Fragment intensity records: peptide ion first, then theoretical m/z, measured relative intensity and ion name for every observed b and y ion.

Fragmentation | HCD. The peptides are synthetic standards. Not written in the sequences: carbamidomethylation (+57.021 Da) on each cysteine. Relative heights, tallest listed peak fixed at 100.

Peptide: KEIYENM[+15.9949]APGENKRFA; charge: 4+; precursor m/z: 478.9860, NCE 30
459.743,100% y8^2+; 495.262,23% y9^2+; 371.229,11% b3; 411.217,8% y7^2+; 534.292,8% b4; 821.426,7% y7; 306.831,6% y8^3+; 777.378,6% b6;
318.185,5% y5^2+; 462.710,5% b7^2+; 568.779,5% y10^2+; 663.335,5% b5; 918.479,5% y8; 625.801,4% y11^2+; 635.362,4% y5; 393.224,3% y3;
258.145,2% b2; 521.319,2% y4; 764.405,2% y6; 389.193,1% b6^2+

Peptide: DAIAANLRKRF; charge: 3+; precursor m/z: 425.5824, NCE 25
488.296,100% y8^2+; 544.838,70% y9^2+; 452.777,13% y7^2+; 187.071,11% b2; 300.155,3% b3; 580.357,2% y10^2+

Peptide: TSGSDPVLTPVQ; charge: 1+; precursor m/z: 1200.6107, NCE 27
858.420,100% b9; 343.198,40% y3; 757.373,38% b8; 444.245,37% y4; 644.289,30% b7; 753.451,24% y7; 448.167,13% b5; 1054.542,9% b11;
557.329,7% y5; 147.076,4% y1; 955.473,3% b10; 246.145,2% y2; 545.220,1% b6; 868.477,1% y8; 1012.531,1% y10

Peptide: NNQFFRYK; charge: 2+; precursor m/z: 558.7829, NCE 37
760.414,100% y5; 613.346,65% y4; 888.473,46% y6; 229.093,37% b2; 466.277,25% y3; 357.152,17% b3; 310.176,13% y2; 147.113,12% y1;
807.390,6% b6; 380.711,5% y5^2+; 501.761,5% y7^2+; 1002.516,5% y7; 504.220,3% b4; 307.176,2% y4^2+; 444.740,2% y6^2+; 404.198,1% b6^2+

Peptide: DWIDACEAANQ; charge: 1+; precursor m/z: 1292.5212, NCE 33
302.114,100% b2; 601.262,37% b5; 415.198,36% b3; 530.225,29% b4; 261.119,19% y2; 761.292,10% b6; 961.372,10% b8; 890.335,9% b7;
147.076,8% y1; 332.156,6% y3; 403.194,5% y4; 1032.409,4% b9; 692.267,3% y6; 532.236,2% y5; 763.304,1% y7

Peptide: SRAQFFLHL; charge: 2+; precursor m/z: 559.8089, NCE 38
850.457,100% b7; 737.373,90% b6; 269.161,77% y2; 590.305,44% b5; 443.236,14% b4; 244.140,4% b2; 315.178,4% b3; 382.245,4% y3;
494.262,4% b8^2+; 132.102,3% y1; 295.656,3% b5^2+; 369.190,2% b6^2+; 529.313,2% y4; 875.477,2% y7

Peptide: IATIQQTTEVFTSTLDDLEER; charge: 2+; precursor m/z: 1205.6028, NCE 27
1325.622,100% y11; 1178.554,55% y10; 1424.690,49% y12; 1077.506,39% y9; 1654.781,25% y14; 1085.584,23% b10; 776.342,21% y6; 1755.828,20% y15;
990.474,19% y8; 1553.733,19% y13; 286.176,18% b3; 986.515,17% b9; 655.377,13% b6; 889.426,13% y7; 527.319,12% b5; 661.315,12% y5;
1006.476,12% y17^2+; 433.204,11% y3; 546.288,11% y4; 756.425,11% b7; 304.162,10% y2; 399.260,8% b4; 1232.652,8% b11; 1883.887,7% y16;
185.128,4% b2; 857.473,4% b8; 175.119,2% y1; 942.447,2% y16^2+

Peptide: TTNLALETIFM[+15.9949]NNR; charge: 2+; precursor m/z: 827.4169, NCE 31
1153.567,100% y9; 1040.483,86% y8; 1224.604,72% y10; 697.309,60% y5; 911.440,60% y7; 317.146,48% b3; 430.230,34% b4; 810.393,31% y6;
501.267,26% b5; 550.240,20% y4; 203.103,12% b2; 1337.688,12% y11; 403.205,11% y3; 614.351,11% b6; 289.162,8% y2; 743.393,6% b7;
175.119,5% y1; 1451.731,3% y12; 726.369,2% y12^2+

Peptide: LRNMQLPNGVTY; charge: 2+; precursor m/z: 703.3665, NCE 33
756.419,100% b6; 283.129,68% y2; 1024.536,46% b9; 182.081,41% y1; 643.334,40% b5; 1123.604,31% b10; 650.314,19% y6; 512.771,17% b9^2+;
967.514,13% b8; 515.276,6% b4; 612.830,4% b11^2+; 270.192,3% b2; 553.262,3% y5; 763.398,3% y7; 1224.652,3% b11; 378.713,2% b6^2+;
384.235,2% b3; 484.261,2% b8^2+; 562.306,2% b10^2+; 853.471,2% b7

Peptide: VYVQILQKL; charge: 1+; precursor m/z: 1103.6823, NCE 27
603.350,100% b5; 490.266,65% b4; 716.434,63% b6; 844.493,36% b7; 501.340,34% y4; 614.424,25% y5; 263.139,24% b2; 742.482,18% y6;
362.207,15% b3; 388.255,15% y3; 260.197,14% y2; 972.588,14% b8; 841.551,13% y7; 1004.614,4% y8

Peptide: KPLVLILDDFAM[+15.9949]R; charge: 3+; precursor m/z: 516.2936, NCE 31
664.476,100% b6; 551.392,72% b5; 770.314,56% y6; 393.191,36% y3; 655.287,31% y5; 540.260,26% y4; 438.307,18% b4; 883.398,17% y7;
322.154,9% y2; 777.560,9% b7; 1007.614,8% b9; 270.634,7% y4^2+; 339.239,7% b3; 175.119,5% y1; 892.587,4% b8; 226.155,3% b2;
442.203,3% y7^2+; 328.147,2% y5^2+; 385.661,2% y6^2+; 197.099,1% y3^2+; 332.741,1% b6^2+; 389.283,1% b7^2+

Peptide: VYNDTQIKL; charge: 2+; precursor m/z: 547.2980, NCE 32
831.457,100% y7; 994.520,46% y8; 260.197,40% y2; 263.139,27% b2; 602.387,24% y5; 717.414,20% y6; 373.281,14% y3; 501.340,6% y4;
132.102,3% y1; 377.182,3% b3; 492.209,3% b4; 497.764,3% y8^2+; 721.315,3% b6; 593.257,2% b5; 834.399,2% b7